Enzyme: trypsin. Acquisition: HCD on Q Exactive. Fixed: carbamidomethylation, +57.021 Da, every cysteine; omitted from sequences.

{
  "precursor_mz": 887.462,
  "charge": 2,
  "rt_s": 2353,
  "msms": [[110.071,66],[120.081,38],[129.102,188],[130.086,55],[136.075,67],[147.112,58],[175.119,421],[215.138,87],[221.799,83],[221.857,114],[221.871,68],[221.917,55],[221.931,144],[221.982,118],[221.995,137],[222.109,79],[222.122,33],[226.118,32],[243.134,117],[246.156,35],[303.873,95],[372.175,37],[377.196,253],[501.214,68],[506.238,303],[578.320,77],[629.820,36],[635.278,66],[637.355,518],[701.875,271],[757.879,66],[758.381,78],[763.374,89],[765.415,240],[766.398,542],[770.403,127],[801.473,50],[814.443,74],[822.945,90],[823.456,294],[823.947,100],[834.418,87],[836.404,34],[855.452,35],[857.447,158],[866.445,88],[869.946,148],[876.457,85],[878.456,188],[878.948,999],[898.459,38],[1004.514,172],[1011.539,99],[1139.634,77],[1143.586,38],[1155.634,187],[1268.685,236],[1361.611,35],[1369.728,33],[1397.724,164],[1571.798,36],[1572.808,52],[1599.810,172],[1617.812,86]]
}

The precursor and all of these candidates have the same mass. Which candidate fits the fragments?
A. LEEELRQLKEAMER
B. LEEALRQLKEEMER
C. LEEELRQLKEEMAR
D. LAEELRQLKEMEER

Answer: C
Matched b and y ions by option: 18 for A, 6 for B, 21 for C and 2 for D.

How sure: almost certain, 99%
Peaks accounted for: 878.95 -> precursor-NH3++, 766.40 -> y12++, 637.36 -> y10++, 175.12 -> y1, 506.24 -> y4, 701.88 -> y11++, 377.20 -> y3, 1268.69 -> b10, 878.46 -> precursor-H2O++, 1004.51 -> y8, 1599.81 -> b13, 1397.72 -> b11, 770.40 -> b6, 243.13 -> b2, 1011.54 -> b8, 763.37 -> y6, 215.14 -> a2, 876.46 -> y7, 758.38 -> y12-NH3++ isotope, 1139.63 -> b9, 501.21 -> b4, 635.28 -> y5, 757.88 -> y12-NH3++, 1572.81 -> a13 isotope, 1143.59 -> y9-NH3, 898.46 -> b7, 372.18 -> b3, 1571.80 -> a13, 246.16 -> y2, 1369.73 -> a11